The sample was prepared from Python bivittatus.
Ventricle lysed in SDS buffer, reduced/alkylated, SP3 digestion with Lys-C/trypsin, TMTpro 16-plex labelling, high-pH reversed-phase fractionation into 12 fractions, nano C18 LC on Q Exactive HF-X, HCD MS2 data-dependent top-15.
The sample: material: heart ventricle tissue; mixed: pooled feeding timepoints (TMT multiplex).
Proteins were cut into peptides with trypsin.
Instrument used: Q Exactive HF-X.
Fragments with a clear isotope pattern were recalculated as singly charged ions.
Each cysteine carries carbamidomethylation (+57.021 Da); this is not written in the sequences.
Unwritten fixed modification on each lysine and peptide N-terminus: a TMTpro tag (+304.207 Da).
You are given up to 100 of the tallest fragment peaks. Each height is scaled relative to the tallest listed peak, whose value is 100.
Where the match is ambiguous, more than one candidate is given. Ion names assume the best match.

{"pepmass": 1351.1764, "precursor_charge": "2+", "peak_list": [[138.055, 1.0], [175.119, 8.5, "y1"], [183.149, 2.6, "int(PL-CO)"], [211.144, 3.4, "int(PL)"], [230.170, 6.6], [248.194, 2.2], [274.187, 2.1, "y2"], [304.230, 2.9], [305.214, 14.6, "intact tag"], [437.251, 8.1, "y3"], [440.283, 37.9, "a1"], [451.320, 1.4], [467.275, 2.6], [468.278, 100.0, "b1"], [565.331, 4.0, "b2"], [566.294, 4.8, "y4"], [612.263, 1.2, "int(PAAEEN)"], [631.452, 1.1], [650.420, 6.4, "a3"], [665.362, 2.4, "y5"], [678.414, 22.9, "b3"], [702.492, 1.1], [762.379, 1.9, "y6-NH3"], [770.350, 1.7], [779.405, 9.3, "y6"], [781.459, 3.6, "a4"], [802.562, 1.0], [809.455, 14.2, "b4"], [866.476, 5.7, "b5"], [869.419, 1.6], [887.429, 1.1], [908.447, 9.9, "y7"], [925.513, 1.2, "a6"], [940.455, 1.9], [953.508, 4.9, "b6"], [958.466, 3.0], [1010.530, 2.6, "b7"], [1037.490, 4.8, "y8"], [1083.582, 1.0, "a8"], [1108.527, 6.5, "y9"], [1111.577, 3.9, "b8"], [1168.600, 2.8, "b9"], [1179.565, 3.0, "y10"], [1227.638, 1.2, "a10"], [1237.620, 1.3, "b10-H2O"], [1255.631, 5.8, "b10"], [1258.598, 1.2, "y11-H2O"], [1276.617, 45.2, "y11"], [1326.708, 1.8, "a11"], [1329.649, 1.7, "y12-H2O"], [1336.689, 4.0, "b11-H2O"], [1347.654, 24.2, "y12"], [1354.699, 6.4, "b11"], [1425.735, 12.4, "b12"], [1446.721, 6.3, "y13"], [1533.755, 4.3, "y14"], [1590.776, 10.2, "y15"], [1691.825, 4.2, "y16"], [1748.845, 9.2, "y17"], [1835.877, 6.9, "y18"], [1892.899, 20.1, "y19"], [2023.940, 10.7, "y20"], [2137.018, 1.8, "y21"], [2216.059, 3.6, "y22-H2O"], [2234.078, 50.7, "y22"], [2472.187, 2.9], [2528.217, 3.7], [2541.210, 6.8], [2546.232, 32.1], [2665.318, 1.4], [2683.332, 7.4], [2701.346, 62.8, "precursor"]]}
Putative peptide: YPLMGSGTGSVAPAAEENVEYVR (99%)
Cleavages seen: 22 of 22
From protein: Crk-like protein (LOC103066707, A0A9F5J8H8)
Precursor neutral mass: 2700.338 Da
Residues the ladder does not order: none